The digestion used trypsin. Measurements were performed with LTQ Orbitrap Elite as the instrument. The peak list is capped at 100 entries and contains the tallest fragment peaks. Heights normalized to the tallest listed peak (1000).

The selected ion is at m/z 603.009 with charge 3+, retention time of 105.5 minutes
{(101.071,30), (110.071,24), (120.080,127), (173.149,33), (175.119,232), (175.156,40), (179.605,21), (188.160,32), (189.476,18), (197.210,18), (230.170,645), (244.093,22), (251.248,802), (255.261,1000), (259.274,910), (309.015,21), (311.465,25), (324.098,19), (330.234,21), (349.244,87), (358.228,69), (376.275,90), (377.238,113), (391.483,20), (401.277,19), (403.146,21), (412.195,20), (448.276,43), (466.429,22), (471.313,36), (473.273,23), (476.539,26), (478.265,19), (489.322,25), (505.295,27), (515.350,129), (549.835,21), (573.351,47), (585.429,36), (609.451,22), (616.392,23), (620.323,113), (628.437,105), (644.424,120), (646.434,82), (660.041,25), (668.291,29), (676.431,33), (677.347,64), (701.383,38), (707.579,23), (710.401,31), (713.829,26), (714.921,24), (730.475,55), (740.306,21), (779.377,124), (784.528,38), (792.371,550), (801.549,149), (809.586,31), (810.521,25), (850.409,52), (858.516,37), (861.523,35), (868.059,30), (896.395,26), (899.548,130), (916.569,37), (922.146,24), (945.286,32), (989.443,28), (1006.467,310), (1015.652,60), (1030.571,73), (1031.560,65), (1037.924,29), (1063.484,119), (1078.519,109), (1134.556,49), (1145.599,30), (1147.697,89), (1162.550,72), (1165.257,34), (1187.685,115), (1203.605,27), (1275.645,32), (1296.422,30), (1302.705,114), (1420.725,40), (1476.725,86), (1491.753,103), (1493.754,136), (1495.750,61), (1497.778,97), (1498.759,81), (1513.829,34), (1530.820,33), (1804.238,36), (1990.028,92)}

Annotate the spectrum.
* 175.119 = y1
* 801.549 = y5
* 401.277 = y5++
* 916.569 = y6
* 1015.652 = y7
* 1187.685 = y9
* 1302.705 = y10
* 377.238 = b1
* 505.295 = b2
* 620.323 = b3
* 677.347 = b4
* 792.371 = b5
* 1006.467 = b7
* 1063.484 = b8
* 1162.550 = b9
* 1275.645 = b10
* 515.350 = y2-NH3
* 628.437 = y3-NH3
* 784.528 = y5-NH3
* 899.548 = y6-NH3
* 989.443 = b7-NH3
* 349.244 = a1
* 1134.556 = a9
* 101.071 = imm(Q)
* 120.080 = imm(F)
* 230.170 = intact tag

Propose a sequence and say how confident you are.
[TMT6plex]-FQDGDVDGVIK[TMT6plex]R, 0.99

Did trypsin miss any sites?
Missed after K11; count 1.

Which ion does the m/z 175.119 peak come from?
The signal at m/z 175.119 corresponds to y1, namely the last residue (R), charge 1+.

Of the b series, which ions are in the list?
b1, b2, b3, b4, b5, b7, b8, b9 and b10.